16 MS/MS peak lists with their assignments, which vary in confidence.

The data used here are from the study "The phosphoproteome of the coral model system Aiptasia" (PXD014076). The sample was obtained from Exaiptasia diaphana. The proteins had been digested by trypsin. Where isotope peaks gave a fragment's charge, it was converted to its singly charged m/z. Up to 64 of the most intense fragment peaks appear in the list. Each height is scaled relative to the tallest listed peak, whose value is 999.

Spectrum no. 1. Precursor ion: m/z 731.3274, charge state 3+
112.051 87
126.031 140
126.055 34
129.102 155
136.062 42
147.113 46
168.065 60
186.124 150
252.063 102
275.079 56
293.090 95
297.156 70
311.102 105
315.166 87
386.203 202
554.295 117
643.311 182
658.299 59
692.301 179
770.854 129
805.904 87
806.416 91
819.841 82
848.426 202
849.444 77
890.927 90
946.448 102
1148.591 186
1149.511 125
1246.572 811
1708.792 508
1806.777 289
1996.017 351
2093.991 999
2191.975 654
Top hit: GKEAPAPQS[Phospho]PPPS[Phospho]PEKEASK, 60% / GKEAPAPQS[Phospho]PPPSPEKEAS[Phospho]K, 30%
These differ only in where the modification sits.
Peak identities (top candidate):
112.051 87 unassigned
126.031 140 unassigned
126.055 34 unassigned
129.102 155 y1-H2O
136.062 42 unassigned
147.113 46 y1
168.065 60 unassigned
186.124 150 b2
252.063 102 unassigned
275.079 56 unassigned
293.090 95 unassigned
297.156 70 b3-H2O
311.102 105 unassigned
315.166 87 b3
386.203 202 b4
554.295 117 b6
643.311 182 unassigned
658.299 59 y12-H3PO4++
692.301 179 unassigned
770.854 129 y14-H3PO4++
805.904 87 unassigned
806.416 91 unassigned
819.841 82 y14++
848.426 202 b9-H3PO4
849.444 77 unassigned
890.927 90 unassigned
946.448 102 unassigned
1148.591 186 y11-H3PO4
1149.511 125 y10
1246.572 811 y11
1708.792 508 y16-H3PO4
1806.777 289 y16
1996.017 351 unassigned
2093.991 999 unassigned
2191.975 654 p

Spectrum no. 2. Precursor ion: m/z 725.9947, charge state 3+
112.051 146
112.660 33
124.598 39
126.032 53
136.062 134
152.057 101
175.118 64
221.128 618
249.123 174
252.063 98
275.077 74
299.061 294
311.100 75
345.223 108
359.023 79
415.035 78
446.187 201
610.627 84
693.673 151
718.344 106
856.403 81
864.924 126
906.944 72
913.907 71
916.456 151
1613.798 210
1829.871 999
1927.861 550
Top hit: TFTDYES[Phospho]GKVLHGNSDGLR, 55% / TFTDYESGKVLHGNS[Phospho]DGLR, 25% / TFTDY[Phospho]ESGKVLHGNSDGLR, 5%
These differ only in where the modification sits.
Peak identities (top candidate):
112.051 146 unassigned
112.660 33 unassigned
124.598 39 unassigned
126.032 53 unassigned
136.062 134 unassigned
152.057 101 unassigned
175.118 64 y1
221.128 618 a2
249.123 174 b2
252.063 98 unassigned
275.077 74 unassigned
299.061 294 unassigned
311.100 75 unassigned
345.223 108 y3
359.023 79 unassigned
415.035 78 unassigned
446.187 201 unassigned
610.627 84 unassigned
693.673 151 unassigned
718.344 106 y7
856.403 81 y15++
864.924 126 y16-H3PO4++
906.944 72 unassigned
913.907 71 y16++
916.456 151 unassigned
1613.798 210 y15-H3PO4
1829.871 999 y17-H3PO4
1927.861 550 y17

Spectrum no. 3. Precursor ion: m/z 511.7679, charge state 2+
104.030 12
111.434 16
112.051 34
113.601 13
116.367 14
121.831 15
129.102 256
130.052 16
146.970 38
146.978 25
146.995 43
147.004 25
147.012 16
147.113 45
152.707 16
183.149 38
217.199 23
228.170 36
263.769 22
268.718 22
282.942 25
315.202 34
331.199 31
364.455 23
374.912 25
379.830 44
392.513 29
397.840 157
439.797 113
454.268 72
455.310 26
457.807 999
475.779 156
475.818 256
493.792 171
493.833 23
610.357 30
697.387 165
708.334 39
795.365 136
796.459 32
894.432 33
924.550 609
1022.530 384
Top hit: KVSPLS[Phospho]PSK, 85%
Peak identities:
104.030 12 unassigned
111.434 16 unassigned
112.051 34 unassigned
113.601 13 unassigned
116.367 14 unassigned
121.831 15 unassigned
129.102 256 y1-H2O
130.052 16 unassigned
146.970 38 unassigned
146.978 25 unassigned
146.995 43 unassigned
147.004 25 unassigned
147.012 16 unassigned
147.113 45 y1
152.707 16 unassigned
183.149 38 unassigned
217.199 23 unassigned
228.170 36 b2
263.769 22 unassigned
268.718 22 unassigned
282.942 25 unassigned
315.202 34 b3
331.199 31 y3
364.455 23 unassigned
374.912 25 unassigned
379.830 44 unassigned
392.513 29 unassigned
397.840 157 unassigned
439.797 113 unassigned
454.268 72 unassigned
455.310 26 unassigned
457.807 999 unassigned
475.779 156 unassigned
475.818 256 unassigned
493.792 171 unassigned
493.833 23 unassigned
610.357 30 y6-H3PO4
697.387 165 y7-H3PO4
708.334 39 y6
795.365 136 y7
796.459 32 y8-H3PO4
894.432 33 y8
924.550 609 unassigned
1022.530 384 p

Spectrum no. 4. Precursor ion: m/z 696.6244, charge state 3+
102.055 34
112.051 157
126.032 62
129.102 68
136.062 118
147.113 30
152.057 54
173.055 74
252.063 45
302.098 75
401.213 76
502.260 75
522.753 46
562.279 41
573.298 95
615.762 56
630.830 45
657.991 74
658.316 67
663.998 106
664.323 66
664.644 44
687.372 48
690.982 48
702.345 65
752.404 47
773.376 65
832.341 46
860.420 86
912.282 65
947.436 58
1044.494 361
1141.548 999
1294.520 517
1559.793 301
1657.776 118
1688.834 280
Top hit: QKSSDSM[Oxidation]S[Phospho]PPSSAEATPER, 50% / QKSSDS[Phospho]M[Oxidation]SPPSSAEATPER, 15% / QKSS[Phospho]DSM[Oxidation]SPPSSAEATPER, 15% / QKS[Phospho]SDSM[Oxidation]SPPSSAEATPER, 15%
These differ only in where the modification sits.
Peak identities (top candidate):
102.055 34 immonium E
112.051 157 unassigned
126.032 62 unassigned
129.102 68 unassigned
136.062 118 unassigned
147.113 30 unassigned
152.057 54 unassigned
173.055 74 unassigned
252.063 45 unassigned
302.098 75 unassigned
401.213 76 y3
502.260 75 y4
522.753 46 y10++
562.279 41 y11-H2O++
573.298 95 y5
615.762 56 unassigned
630.830 45 unassigned
657.991 74 unassigned
658.316 67 unassigned
663.998 106 unassigned
664.323 66 unassigned
664.644 44 unassigned
687.372 48 unassigned
690.982 48 unassigned
702.345 65 y6
752.404 47 unassigned
773.376 65 y7
832.341 46 unassigned
860.420 86 unassigned
912.282 65 unassigned
947.436 58 y9
1044.494 361 y10
1141.548 999 y11
1294.520 517 unassigned
1559.793 301 unassigned
1657.776 118 unassigned
1688.834 280 unassigned

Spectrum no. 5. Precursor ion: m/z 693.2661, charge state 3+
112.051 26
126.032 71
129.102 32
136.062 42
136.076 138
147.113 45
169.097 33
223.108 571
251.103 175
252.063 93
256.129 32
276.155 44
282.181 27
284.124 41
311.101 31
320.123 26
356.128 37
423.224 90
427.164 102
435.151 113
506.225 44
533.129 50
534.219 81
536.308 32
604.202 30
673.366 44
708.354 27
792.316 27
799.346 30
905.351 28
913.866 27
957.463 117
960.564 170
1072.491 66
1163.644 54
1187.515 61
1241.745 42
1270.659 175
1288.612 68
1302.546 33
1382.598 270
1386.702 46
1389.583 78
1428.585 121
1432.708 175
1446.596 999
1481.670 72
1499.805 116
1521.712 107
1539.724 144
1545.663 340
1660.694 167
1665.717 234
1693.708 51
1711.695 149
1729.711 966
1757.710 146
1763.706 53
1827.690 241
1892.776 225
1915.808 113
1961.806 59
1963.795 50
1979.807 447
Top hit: SYS[Phospho]DVGSDDDHM[Oxidation]HLFEK, 95%
Peak identities:
112.051 26 unassigned
126.032 71 unassigned
129.102 32 y1-H2O
136.062 42 unassigned
136.076 138 immonium Y
147.113 45 y1
169.097 33 unassigned
223.108 571 a2
251.103 175 b2
252.063 93 unassigned
256.129 32 unassigned
276.155 44 y2
282.181 27 unassigned
284.124 41 unassigned
311.101 31 unassigned
320.123 26 b3-H3PO4
356.128 37 unassigned
423.224 90 y3
427.164 102 unassigned
435.151 113 b4-H3PO4
506.225 44 unassigned
533.129 50 b4
534.219 81 b5-H3PO4
536.308 32 y4
604.202 30 unassigned
673.366 44 y5
708.354 27 unassigned
792.316 27 unassigned
799.346 30 unassigned
905.351 28 y15-H2O++
913.866 27 unassigned
957.463 117 y7
960.564 170 unassigned
1072.491 66 y8
1163.644 54 unassigned
1187.515 61 y9
1241.745 42 unassigned
1270.659 175 unassigned
1288.612 68 unassigned
1302.546 33 y10
1382.598 270 y12-CH4SO
1386.702 46 unassigned
1389.583 78 y11
1428.585 121 y12-H2O
1432.708 175 unassigned
1446.596 999 y12
1481.670 72 y13-CH4SO
1499.805 116 unassigned
1521.712 107 unassigned
1539.724 144 unassigned
1545.663 340 y13
1660.694 167 y14
1665.717 234 unassigned
1693.708 51 unassigned
1711.695 149 unassigned
1729.711 966 y15-H3PO4
1757.710 146 unassigned
1763.706 53 unassigned
1827.690 241 y15
1892.776 225 y16-H3PO4
1915.808 113 unassigned
1961.806 59 unassigned
1963.795 50 unassigned
1979.807 447 unassigned

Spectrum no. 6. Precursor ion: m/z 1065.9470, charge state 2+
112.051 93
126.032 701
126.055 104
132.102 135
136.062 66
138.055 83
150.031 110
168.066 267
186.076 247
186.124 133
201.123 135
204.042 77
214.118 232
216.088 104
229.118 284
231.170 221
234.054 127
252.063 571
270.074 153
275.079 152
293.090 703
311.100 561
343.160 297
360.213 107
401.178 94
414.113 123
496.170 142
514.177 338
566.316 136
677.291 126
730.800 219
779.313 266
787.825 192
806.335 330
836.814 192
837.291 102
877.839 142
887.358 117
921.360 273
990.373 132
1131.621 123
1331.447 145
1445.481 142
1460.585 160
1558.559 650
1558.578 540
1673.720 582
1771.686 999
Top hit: REDFEEDS[Phospho]QDNINVEVI, 99%
Peak identities:
112.051 93 unassigned
126.032 701 unassigned
126.055 104 unassigned
132.102 135 y1
136.062 66 unassigned
138.055 83 unassigned
150.031 110 unassigned
168.066 267 unassigned
186.076 247 unassigned
186.124 133 unassigned
201.123 135 unassigned
204.042 77 unassigned
214.118 232 unassigned
216.088 104 unassigned
229.118 284 unassigned
231.170 221 y2
234.054 127 unassigned
252.063 571 unassigned
270.074 153 unassigned
275.079 152 unassigned
293.090 703 unassigned
311.100 561 unassigned
343.160 297 DNI internal
360.213 107 y3
401.178 94 b3
414.113 123 unassigned
496.170 142 unassigned
514.177 338 unassigned
566.316 136 unassigned
677.291 126 b5
730.800 219 b12-H3PO4++
779.313 266 unassigned
787.825 192 b13-H3PO4++
806.335 330 b6
836.814 192 b13++
837.291 102 unassigned
877.839 142 b14-NH3++
887.358 117 unassigned
921.360 273 b7
990.373 132 b8-H3PO4
1131.621 123 unassigned
1331.447 145 b10
1445.481 142 b11
1460.585 160 b12-H3PO4
1558.559 650 unassigned
1558.578 540 b12
1673.720 582 b14-H3PO4
1771.686 999 b14

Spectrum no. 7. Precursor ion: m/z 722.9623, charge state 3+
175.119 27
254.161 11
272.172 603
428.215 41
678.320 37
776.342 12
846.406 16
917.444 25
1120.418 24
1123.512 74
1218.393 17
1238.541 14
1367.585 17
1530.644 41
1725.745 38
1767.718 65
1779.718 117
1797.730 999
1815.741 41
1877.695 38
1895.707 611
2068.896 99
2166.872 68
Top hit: [Gln->pyro-Glu]-QS[Phospho]SYEDSRSDSGYVRDPR, 15% / [Gln->pyro-Glu]-QSSYEDS[Phospho]RSDSGYVRDPR, 15% / [Gln->pyro-Glu]-QSSYEDSRS[Phospho]DSGYVRDPR, 15% / [Gln->pyro-Glu]-QSS[Phospho]YEDSRSDSGYVRDPR, 10%
These differ only in where the modification sits.
Peak identities (top candidate):
175.119 27 y1
254.161 11 y2-H2O
272.172 603 y2
428.215 41 unassigned
678.320 37 unassigned
776.342 12 unassigned
846.406 16 unassigned
917.444 25 unassigned
1120.418 24 b10-H3PO4
1123.512 74 unassigned
1218.393 17 b10
1238.541 14 unassigned
1367.585 17 unassigned
1530.644 41 unassigned
1725.745 38 unassigned
1767.718 65 unassigned
1779.718 117 unassigned
1797.730 999 b16-H3PO4
1815.741 41 unassigned
1877.695 38 b16-H2O
1895.707 611 b16
2068.896 99 unassigned
2166.872 68 p

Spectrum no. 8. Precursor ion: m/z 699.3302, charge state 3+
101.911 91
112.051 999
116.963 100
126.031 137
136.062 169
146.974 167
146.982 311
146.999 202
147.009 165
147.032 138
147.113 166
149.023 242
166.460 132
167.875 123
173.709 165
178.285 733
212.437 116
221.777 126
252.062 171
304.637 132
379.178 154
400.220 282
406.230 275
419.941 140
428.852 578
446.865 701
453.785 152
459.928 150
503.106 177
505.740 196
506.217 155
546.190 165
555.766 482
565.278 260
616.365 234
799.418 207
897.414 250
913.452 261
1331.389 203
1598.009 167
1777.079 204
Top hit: RLDVSGNGNNTANS[Phospho]PISTAK, 85%
Peak identities:
101.911 91 unassigned
112.051 999 unassigned
116.963 100 unassigned
126.031 137 unassigned
136.062 169 unassigned
146.974 167 unassigned
146.982 311 unassigned
146.999 202 unassigned
147.009 165 unassigned
147.032 138 unassigned
147.113 166 y1
149.023 242 unassigned
166.460 132 unassigned
167.875 123 unassigned
173.709 165 unassigned
178.285 733 unassigned
212.437 116 unassigned
221.777 126 unassigned
252.062 171 unassigned
304.637 132 unassigned
379.178 154 unassigned
400.220 282 y8-H3PO4++
406.230 275 y4
419.941 140 unassigned
428.852 578 unassigned
446.865 701 unassigned
453.785 152 unassigned
459.928 150 unassigned
503.106 177 unassigned
505.740 196 b10-NH3++
506.217 155 unassigned
546.190 165 unassigned
555.766 482 b11-H2O++
565.278 260 unassigned
616.365 234 y6
799.418 207 b8
897.414 250 y8
913.452 261 b9
1331.389 203 unassigned
1598.009 167 unassigned
1777.079 204 unassigned

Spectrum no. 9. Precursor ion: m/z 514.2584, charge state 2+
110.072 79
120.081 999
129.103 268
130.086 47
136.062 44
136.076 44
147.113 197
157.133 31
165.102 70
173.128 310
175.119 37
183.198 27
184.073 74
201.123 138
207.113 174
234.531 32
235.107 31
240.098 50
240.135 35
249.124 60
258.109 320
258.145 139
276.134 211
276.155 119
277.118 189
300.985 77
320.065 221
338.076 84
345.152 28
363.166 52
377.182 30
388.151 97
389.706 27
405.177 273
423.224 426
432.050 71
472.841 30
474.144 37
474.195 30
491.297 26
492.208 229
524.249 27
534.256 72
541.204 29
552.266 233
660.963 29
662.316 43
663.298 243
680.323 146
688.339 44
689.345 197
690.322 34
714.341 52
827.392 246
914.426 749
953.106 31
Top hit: ISFQEFEK, 99%
Peak identities:
110.072 79 unassigned
120.081 999 immonium F
129.103 268 y1-H2O
130.086 47 y1-NH3
136.062 44 unassigned
136.076 44 unassigned
147.113 197 y1
157.133 31 unassigned
165.102 70 unassigned
173.128 310 a2
175.119 37 unassigned
183.198 27 unassigned
184.073 74 unassigned
201.123 138 b2
207.113 174 SF-CO internal
234.531 32 unassigned
235.107 31 SF internal
240.098 50 QE-H2O internal
240.135 35 unassigned
249.124 60 EF-CO internal
258.109 320 QE internal
258.145 139 y2-H2O
276.134 211 FQ internal
276.155 119 y2
277.118 189 EF internal
300.985 77 unassigned
320.065 221 unassigned
338.076 84 unassigned
345.152 28 unassigned
363.166 52 SFQ internal
377.182 30 unassigned
388.151 97 unassigned
389.706 27 unassigned
405.177 273 FQE internal
423.224 426 y3
432.050 71 unassigned
472.841 30 unassigned
474.144 37 unassigned
474.195 30 unassigned
491.297 26 unassigned
492.208 229 SFQE internal
524.249 27 unassigned
534.256 72 y4-H2O
541.204 29 unassigned
552.266 233 y4
660.963 29 unassigned
662.316 43 y5-H2O
663.298 243 y5-NH3
680.323 146 y5
688.339 44 unassigned
689.345 197 unassigned
690.322 34 unassigned
714.341 52 unassigned
827.392 246 y6
914.426 749 y7
953.106 31 unassigned

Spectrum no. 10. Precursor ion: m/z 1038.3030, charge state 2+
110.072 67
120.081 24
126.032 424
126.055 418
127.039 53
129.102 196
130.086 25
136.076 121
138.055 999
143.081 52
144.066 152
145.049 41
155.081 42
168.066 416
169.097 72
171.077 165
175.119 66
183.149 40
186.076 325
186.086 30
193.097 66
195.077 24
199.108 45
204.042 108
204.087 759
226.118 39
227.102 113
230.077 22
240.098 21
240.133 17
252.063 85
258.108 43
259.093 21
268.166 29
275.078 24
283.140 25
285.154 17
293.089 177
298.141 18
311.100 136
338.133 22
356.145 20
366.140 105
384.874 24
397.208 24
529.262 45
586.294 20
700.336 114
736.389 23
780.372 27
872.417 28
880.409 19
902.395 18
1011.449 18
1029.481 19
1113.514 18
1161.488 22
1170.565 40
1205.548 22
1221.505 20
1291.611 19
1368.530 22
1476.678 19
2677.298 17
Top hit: unassigned

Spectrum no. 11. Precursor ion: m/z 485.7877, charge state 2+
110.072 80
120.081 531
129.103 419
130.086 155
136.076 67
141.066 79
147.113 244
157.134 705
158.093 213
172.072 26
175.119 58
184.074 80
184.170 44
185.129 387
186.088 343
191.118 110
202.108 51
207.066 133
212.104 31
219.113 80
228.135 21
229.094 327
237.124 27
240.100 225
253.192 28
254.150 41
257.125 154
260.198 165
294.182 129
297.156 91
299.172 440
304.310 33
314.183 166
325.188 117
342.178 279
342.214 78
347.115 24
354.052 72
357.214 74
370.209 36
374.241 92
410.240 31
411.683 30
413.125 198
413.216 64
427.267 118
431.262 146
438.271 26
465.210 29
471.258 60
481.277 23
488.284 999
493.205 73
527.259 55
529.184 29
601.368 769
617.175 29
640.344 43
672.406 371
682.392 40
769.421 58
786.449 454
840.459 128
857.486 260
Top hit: LANALGGNIK, 99%
Peak identities:
110.072 80 unassigned
120.081 531 unassigned
129.103 419 y1-H2O
130.086 155 y1-NH3
136.076 67 unassigned
141.066 79 unassigned
147.113 244 y1
157.134 705 a2
158.093 213 AN-CO internal
172.072 26 GN internal
175.119 58 unassigned
184.074 80 unassigned
184.170 44 unassigned
185.129 387 b2
186.088 343 AN internal
191.118 110 unassigned
202.108 51 unassigned
207.066 133 unassigned
212.104 31 unassigned
219.113 80 unassigned
228.135 21 NI internal
229.094 327 GGN internal
237.124 27 unassigned
240.100 225 unassigned
253.192 28 unassigned
254.150 41 unassigned
257.125 154 ANA internal
260.198 165 y2
294.182 129 unassigned
297.156 91 unassigned
299.172 440 b3
304.310 33 unassigned
314.183 166 unassigned
325.188 117 unassigned
342.178 279 LGGN internal
342.214 78 a4
347.115 24 unassigned
354.052 72 unassigned
357.214 74 y3-NH3
370.209 36 b4
374.241 92 y3
410.240 31 unassigned
411.683 30 unassigned
413.125 198 unassigned
413.216 64 unassigned
427.267 118 unassigned
431.262 146 y4
438.271 26 unassigned
465.210 29 unassigned
471.258 60 y5-NH3
481.277 23 unassigned
488.284 999 y5
493.205 73 unassigned
527.259 55 unassigned
529.184 29 unassigned
601.368 769 y6
617.175 29 unassigned
640.344 43 unassigned
672.406 371 y7
682.392 40 unassigned
769.421 58 y8-NH3
786.449 454 y8
840.459 128 y9-NH3
857.486 260 y9

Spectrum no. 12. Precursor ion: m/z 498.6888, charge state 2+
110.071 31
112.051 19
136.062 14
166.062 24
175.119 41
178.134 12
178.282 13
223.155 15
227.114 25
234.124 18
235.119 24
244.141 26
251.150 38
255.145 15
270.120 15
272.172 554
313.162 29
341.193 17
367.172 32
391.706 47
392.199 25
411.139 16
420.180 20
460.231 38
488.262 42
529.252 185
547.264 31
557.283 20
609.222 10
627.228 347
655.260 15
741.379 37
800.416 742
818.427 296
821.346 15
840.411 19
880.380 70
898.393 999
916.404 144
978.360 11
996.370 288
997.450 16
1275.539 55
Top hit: SRS[Phospho]FS[Phospho]PR, 95%
Peak identities:
110.071 31 unassigned
112.051 19 unassigned
136.062 14 unassigned
166.062 24 unassigned
175.119 41 y1
178.134 12 unassigned
178.282 13 unassigned
223.155 15 unassigned
227.114 25 b2-NH3
234.124 18 unassigned
235.119 24 unassigned
244.141 26 b2
251.150 38 unassigned
255.145 15 y2-NH3
270.120 15 unassigned
272.172 554 y2
313.162 29 b3-H3PO4
341.193 17 y3-H3PO4
367.172 32 unassigned
391.706 47 unassigned
392.199 25 unassigned
411.139 16 b3
420.180 20 unassigned
460.231 38 b4-H3PO4
488.262 42 y4-H3PO4
529.252 185 unassigned
547.264 31 unassigned
557.283 20 unassigned
609.222 10 unassigned
627.228 347 b5-H3PO4
655.260 15 y5-H3PO4
741.379 37 unassigned
800.416 742 unassigned
818.427 296 unassigned
821.346 15 unassigned
840.411 19 unassigned
880.380 70 unassigned
898.393 999 unassigned
916.404 144 unassigned
978.360 11 unassigned
996.370 288 p
997.450 16 unassigned
1275.539 55 unassigned

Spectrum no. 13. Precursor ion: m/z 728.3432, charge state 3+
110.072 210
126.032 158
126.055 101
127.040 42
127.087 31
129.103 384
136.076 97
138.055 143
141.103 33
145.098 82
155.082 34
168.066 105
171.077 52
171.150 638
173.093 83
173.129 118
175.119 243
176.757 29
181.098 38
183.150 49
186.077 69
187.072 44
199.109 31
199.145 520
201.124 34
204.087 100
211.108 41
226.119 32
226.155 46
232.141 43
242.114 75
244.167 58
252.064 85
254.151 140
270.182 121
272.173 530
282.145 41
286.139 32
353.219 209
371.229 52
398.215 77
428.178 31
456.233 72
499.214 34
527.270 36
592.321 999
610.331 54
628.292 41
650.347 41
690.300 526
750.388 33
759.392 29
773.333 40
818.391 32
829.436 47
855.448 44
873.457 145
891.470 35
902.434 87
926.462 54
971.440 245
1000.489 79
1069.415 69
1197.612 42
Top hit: VVATVGESTAAKPTT[Phospho]PPGS[Phospho]PR, 80% / VVATVGESTAAKPT[Phospho]TPPGS[Phospho]PR, 5%
These differ only in where the modification sits.
Peak identities (top candidate):
110.072 210 unassigned
126.032 158 unassigned
126.055 101 unassigned
127.040 42 unassigned
127.087 31 PG-CO internal
129.103 384 unassigned
136.076 97 unassigned
138.055 143 unassigned
141.103 33 unassigned
145.098 82 AT-CO internal
155.082 34 PG internal
168.066 105 unassigned
171.077 52 unassigned
171.150 638 a2
173.093 83 AT internal
173.129 118 TV-CO internal
175.119 243 y1
176.757 29 unassigned
181.098 38 PT-H2O internal
183.150 49 unassigned
186.077 69 unassigned
187.072 44 GE internal
199.109 31 PT internal
199.145 520 b2
201.124 34 TV internal
204.087 100 unassigned
211.108 41 unassigned
226.119 32 unassigned
226.155 46 KP internal
232.141 43 unassigned
242.114 75 unassigned
244.167 58 unassigned
252.064 85 unassigned
254.151 140 unassigned
270.182 121 b3
272.173 530 y2
282.145 41 unassigned
286.139 32 VGE internal
353.219 209 b4-H2O
371.229 52 b4
398.215 77 y4-H3PO4
428.178 31 unassigned
456.233 72 unassigned
499.214 34 unassigned
527.270 36 unassigned
592.321 999 y6-H3PO4
610.331 54 unassigned
628.292 41 unassigned
650.347 41 unassigned
690.300 526 y6
750.388 33 unassigned
759.392 29 unassigned
773.333 40 y7-H3PO4
818.391 32 unassigned
829.436 47 unassigned
855.448 44 unassigned
873.457 145 unassigned
891.470 35 unassigned
902.434 87 unassigned
926.462 54 unassigned
971.440 245 y9-H3PO4
1000.489 79 unassigned
1069.415 69 y9
1197.612 42 unassigned

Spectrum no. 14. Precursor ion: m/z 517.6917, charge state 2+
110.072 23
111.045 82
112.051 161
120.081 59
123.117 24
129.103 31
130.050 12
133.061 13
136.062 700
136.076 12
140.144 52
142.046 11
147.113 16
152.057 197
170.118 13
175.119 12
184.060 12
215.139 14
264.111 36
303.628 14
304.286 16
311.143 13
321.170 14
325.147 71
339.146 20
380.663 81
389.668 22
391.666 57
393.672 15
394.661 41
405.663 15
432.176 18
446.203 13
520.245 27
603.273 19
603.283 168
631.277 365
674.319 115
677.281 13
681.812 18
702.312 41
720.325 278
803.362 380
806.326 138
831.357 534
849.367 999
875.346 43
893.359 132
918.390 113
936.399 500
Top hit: not identified

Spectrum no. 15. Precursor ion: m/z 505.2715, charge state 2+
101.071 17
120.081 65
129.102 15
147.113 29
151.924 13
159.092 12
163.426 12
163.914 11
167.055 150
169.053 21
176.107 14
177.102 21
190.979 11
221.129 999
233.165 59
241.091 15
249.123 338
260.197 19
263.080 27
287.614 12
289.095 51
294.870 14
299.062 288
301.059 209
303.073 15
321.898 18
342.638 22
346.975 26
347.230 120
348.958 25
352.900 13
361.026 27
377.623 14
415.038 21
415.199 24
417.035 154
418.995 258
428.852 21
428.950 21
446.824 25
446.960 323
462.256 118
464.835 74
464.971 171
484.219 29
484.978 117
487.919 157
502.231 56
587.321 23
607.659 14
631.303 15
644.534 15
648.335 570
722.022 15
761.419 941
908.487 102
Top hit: TFIWDSLK, 99%
Peak identities:
101.071 17 unassigned
120.081 65 immonium F
129.102 15 y1-H2O
147.113 29 y1
151.924 13 unassigned
159.092 12 immonium W
163.426 12 unassigned
163.914 11 unassigned
167.055 150 unassigned
169.053 21 unassigned
176.107 14 unassigned
177.102 21 unassigned
190.979 11 unassigned
221.129 999 a2
233.165 59 unassigned
241.091 15 unassigned
249.123 338 b2
260.197 19 y2
263.080 27 unassigned
287.614 12 unassigned
289.095 51 unassigned
294.870 14 unassigned
299.062 288 unassigned
301.059 209 unassigned
303.073 15 unassigned
321.898 18 unassigned
342.638 22 unassigned
346.975 26 unassigned
347.230 120 y3
348.958 25 unassigned
352.900 13 unassigned
361.026 27 unassigned
377.623 14 unassigned
415.038 21 unassigned
415.199 24 IWD internal
417.035 154 unassigned
418.995 258 unassigned
428.852 21 unassigned
428.950 21 unassigned
446.824 25 unassigned
446.960 323 unassigned
462.256 118 y4
464.835 74 unassigned
464.971 171 unassigned
484.219 29 unassigned
484.978 117 unassigned
487.919 157 unassigned
502.231 56 IWDS internal
587.321 23 unassigned
607.659 14 unassigned
631.303 15 y5-NH3
644.534 15 unassigned
648.335 570 y5
722.022 15 unassigned
761.419 941 y6
908.487 102 y7

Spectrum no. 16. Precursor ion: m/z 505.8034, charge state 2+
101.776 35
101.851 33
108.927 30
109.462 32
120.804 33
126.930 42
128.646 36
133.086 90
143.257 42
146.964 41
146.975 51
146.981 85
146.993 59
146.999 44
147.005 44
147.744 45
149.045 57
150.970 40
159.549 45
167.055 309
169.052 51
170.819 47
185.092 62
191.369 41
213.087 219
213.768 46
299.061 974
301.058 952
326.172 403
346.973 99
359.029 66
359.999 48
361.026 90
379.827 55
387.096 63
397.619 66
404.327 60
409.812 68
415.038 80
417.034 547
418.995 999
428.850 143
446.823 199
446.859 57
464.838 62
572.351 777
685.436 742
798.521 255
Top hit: no peptide assigned